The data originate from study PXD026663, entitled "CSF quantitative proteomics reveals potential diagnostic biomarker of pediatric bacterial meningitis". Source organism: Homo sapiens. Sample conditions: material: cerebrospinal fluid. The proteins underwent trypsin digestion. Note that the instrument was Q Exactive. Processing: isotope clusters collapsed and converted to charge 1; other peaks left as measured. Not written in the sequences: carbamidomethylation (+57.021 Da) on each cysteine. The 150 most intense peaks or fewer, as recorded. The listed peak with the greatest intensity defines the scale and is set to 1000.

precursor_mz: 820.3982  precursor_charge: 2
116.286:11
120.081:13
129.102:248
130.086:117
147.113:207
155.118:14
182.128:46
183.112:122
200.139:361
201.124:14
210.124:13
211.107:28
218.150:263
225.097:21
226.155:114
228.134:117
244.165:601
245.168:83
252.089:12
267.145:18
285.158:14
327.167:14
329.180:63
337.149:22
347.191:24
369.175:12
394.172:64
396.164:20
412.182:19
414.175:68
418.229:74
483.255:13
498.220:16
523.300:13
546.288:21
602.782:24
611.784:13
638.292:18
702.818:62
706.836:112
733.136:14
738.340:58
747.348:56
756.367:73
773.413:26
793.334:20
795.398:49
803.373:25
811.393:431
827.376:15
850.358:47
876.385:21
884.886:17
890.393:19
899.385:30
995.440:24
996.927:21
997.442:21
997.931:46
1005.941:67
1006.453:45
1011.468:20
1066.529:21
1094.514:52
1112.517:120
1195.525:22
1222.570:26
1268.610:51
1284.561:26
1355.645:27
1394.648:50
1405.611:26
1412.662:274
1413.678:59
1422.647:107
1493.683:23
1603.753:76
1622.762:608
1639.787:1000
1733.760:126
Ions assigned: 129.102 = y(1)-H2O+, 130.086 = y(1)-NH3+, 147.113 = y(1)+, 200.139 = a(2)+, 201.124 = y(2)-NH3+, 210.124 = b(2)-H2O+, 211.107 = b(2)-NH3+, 218.150 = y(2)+, 228.134 = b(2)+, 267.145 = b(3)-H2O+, 285.158 = b(3)+, 329.180 = y(3)-H2O+, 347.191 = y(3)+, 412.182 = b(5)-NH3+, 418.229 = y(4)+, 546.288 = y(5)+, 706.836 = y(14)++, 756.367 = y(15)++, 773.413 = y(7)+, 811.393 = precursor-H2O++, 850.358 = b(9)-NH3+, 995.440 = b(10)+, 1011.468 = y(9)+, 1094.514 = b(11)+, 1112.517 = y(10)+, 1222.570 = b(12)+, 1268.610 = y(12)+, 1355.645 = y(13)+, 1394.648 = y(14)-H2O+, 1405.611 = b(14)-NH3+, 1412.662 = y(14)+, 1422.647 = b(14)+, 1493.683 = b(15)+, 1639.787 = precursor+
Proposed sequence: QVGSGVTTDQVQAEAK and a sodium ion in place of a proton (+21.982 Da), position not fixed by the fragments (confidence 90%)
Neutral mass: 1638.782 Da